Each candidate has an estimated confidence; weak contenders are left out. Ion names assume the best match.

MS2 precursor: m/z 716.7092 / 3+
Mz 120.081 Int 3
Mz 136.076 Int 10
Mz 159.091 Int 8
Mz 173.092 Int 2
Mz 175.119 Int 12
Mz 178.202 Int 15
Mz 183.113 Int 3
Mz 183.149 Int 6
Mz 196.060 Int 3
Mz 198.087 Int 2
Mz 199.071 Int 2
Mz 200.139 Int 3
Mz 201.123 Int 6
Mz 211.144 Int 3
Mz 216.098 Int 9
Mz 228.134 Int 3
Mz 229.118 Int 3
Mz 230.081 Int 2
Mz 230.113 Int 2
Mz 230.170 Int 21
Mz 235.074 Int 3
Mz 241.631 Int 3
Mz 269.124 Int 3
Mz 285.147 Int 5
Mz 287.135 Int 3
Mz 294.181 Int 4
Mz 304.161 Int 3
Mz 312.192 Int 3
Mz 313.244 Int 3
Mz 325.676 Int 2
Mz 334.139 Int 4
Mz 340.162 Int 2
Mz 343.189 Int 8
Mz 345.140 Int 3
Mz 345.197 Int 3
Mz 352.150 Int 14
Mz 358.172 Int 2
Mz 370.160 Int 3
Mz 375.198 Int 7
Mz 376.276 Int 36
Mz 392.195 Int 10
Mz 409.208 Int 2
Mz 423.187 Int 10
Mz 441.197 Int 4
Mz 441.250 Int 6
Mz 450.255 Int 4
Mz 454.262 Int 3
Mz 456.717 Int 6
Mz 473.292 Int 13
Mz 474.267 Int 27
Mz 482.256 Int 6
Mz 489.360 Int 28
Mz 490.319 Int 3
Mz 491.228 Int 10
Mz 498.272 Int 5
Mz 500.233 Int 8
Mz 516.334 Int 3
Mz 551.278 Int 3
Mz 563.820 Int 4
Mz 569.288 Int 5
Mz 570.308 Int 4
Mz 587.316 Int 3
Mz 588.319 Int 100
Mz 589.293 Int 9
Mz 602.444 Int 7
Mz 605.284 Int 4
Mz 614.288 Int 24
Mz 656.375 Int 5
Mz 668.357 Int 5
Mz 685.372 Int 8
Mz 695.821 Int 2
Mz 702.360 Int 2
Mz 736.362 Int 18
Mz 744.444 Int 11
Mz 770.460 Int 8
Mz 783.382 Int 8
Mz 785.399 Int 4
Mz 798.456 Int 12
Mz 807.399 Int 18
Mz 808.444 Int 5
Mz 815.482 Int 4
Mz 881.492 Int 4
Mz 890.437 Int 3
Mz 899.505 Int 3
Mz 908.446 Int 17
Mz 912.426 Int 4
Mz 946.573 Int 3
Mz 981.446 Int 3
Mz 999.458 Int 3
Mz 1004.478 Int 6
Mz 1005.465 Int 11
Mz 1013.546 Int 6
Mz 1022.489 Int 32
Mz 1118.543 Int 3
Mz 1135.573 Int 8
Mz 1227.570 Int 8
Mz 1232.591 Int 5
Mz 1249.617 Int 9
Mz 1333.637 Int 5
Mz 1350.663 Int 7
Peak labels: 175.12 [y1], 304.16 [y2], 375.20 [y3], 474.27 [y4], 589.29 [y5], 736.36 [y6], 807.40 [y7], 908.45 [y8], 1022.49 [y9], 1135.57 [y10], 1249.62 [y11], 1350.66 [y12], 473.29 [b2], 588.32 [b3], 685.37 [b4], 343.19 [b4++], 798.46 [b5], 899.51 [b6], 450.26 [b6++], 1013.55 [b7], 563.82 [b8++], 287.14 [y2-NH3], 358.17 [y3-NH3], 890.44 [y8-H2O], 1004.48 [y9-H2O], 1005.47 [y9-NH3], 1118.54 [y10-NH3], 1232.59 [y11-NH3], 1333.64 [y12-NH3], 570.31 [b3-H2O], 881.49 [b6-H2O], 441.25 [b6-H2O++], 498.27 [b7-H2O++], 770.46 [a5], 173.09 [int. TA], 183.15 [int. PL-CO], 198.09 [int. TN-H2O], 200.14 [int. NL-CO], 211.14 [int. PL], 216.10 [int. TN], 228.13 [int. NL], 294.18 [int. PLT-H2O], 312.19 [int. PLT], 334.14 [int. AFD], 441.20 [int. DDPL], 120.08 [F immonium], 230.17 [whole tag]
Top hit: K[TMT6plex]DDPLTNLNTAFDVAER
Certainty: strong, 95%
Theoretical neutral mass: 2147.1062 Da | Share of listed intensity explained: 58% | Cleavages seen: 15 of 16 | Protein match: Alpha-actinin-1 (Actn1, Q7TPR4) | Neutral mass: 2147.106 Da | Order not shown by the fragments: K1-D2

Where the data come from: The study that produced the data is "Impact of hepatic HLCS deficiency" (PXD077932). Organism: Mus musculus. Enzyme used for proteolysis: trypsin. Recorded with HCD fragmentation (instrument: Orbitrap Fusion Lumos).